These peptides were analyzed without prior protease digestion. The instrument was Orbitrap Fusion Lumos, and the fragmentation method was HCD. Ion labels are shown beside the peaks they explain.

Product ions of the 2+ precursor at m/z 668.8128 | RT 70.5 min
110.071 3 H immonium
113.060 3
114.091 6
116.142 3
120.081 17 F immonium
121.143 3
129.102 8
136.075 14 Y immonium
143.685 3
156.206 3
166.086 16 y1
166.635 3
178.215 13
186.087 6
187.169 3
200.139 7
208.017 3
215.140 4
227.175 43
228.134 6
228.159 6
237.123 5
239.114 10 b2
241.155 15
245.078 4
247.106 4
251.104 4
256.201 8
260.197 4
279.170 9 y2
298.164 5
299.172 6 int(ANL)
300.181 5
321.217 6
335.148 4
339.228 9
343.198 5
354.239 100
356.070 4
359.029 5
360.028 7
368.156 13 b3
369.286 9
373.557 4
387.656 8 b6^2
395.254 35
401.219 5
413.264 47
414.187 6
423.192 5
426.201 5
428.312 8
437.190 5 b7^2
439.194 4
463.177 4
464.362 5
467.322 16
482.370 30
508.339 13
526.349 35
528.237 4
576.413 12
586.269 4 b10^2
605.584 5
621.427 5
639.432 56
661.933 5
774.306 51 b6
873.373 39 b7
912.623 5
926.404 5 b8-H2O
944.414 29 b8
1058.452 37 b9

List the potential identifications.
1. THEYNEVANLF, confident

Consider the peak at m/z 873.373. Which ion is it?
m/z 873.373 = b7; the first 7 residues (THEYNEV), charge 1+.

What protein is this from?
Protein mono-ADP-ribosyltransferase PARP11 (PARP11, Q9NR21), residues 147 to 157.

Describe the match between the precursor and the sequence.
m/z calculated: 668.8120. Resulting error: +1.1 ppm.